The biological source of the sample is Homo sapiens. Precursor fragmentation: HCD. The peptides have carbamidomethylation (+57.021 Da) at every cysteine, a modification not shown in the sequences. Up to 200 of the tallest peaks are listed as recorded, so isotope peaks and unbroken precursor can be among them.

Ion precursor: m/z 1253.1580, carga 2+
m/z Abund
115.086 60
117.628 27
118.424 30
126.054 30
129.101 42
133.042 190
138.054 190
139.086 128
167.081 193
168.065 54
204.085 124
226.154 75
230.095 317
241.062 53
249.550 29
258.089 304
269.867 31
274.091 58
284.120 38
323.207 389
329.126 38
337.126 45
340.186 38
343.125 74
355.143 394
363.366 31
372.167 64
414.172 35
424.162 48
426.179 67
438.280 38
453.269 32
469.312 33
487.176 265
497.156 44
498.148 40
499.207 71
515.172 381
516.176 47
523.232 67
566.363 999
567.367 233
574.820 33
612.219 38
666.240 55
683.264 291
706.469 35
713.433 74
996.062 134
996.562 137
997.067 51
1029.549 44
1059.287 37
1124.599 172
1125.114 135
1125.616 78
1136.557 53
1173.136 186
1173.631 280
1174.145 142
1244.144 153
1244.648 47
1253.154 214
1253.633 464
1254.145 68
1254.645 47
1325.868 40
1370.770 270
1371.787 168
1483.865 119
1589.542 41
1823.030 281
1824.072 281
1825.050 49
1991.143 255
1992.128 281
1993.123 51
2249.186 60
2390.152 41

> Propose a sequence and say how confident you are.
1) CPPCPAPELLGGPSVFLFPPKPK	very strong

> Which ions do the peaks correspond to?
566.363 y5 | 355.143 b3 | 323.207 int PPK | 515.172 b4 | 230.095 a2 | 258.089 b2 | 683.264 b6 | 1823.030 y17 | 1173.631 y22++ iso1 | 1370.770 y13 | 487.176 a4 | 1991.143 y19 | 567.367 y5 iso1 | 1253.154 parent++ | 133.042 a1 | 1173.136 y22++ | 1124.599 y21++ | 1244.144 parent-H2O++ | 996.562 y19++ iso1 | 996.062 y19++ | 1483.865 y14 | 226.154 y2-H2O | 713.433 y6 | 523.232 int PPCPA | 426.179 int PCPA | 997.067 y19++ iso2 | 1244.648 parent-H2O++ iso1 | 516.176 b4 iso1 | 337.126 b3-H2O | 497.156 b4-H2O | 129.101 y1-H2O | 329.126 int CPA | 340.186 int PEL | 612.219 b5 | 469.312 y4 | 453.269 int PELL

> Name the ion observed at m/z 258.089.
m/z 258.089 is assigned as b2, that is, the first 2 residues (CP), charge 1+.

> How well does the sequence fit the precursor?
Error in ppm: +2.2 (calculated m/z 1253.1553).

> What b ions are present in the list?
b2, b3, b4, b5 and b6.